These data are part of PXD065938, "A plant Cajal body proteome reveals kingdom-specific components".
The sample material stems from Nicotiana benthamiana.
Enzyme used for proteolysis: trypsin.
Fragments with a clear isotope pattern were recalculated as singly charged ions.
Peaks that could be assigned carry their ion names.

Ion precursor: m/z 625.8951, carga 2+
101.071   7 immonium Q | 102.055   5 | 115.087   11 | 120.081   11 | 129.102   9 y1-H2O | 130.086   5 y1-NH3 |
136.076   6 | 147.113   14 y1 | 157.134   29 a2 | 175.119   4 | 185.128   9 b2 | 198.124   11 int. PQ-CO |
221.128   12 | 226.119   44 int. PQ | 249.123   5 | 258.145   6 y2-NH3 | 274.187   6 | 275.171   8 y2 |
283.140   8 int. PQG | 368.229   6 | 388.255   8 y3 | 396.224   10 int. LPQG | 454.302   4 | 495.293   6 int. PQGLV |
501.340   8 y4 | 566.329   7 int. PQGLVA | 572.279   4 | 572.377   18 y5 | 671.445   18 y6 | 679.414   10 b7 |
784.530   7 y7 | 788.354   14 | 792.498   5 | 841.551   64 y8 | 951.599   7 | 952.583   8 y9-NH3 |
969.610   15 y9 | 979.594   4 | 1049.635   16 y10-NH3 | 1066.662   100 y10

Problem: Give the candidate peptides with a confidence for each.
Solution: {"ALPQGLVALLQK": "99%"}

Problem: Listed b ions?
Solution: b2 and b7.

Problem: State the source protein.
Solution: Acetyl-CoA carboxylase 1-like isoform X1 (LOC104245666, A0A1U7Y923, Nicotiana sylvestris), residues 2282 to 2293 (not unique: other genes encoding it, 2).

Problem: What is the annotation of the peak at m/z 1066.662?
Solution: That's y10 at m/z 1066.662, in other words the last 10 residues (PQGLVALLQK), charge 1+.

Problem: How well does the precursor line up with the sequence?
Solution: Theoretical m/z 625.8952; mass error -0.1 ppm.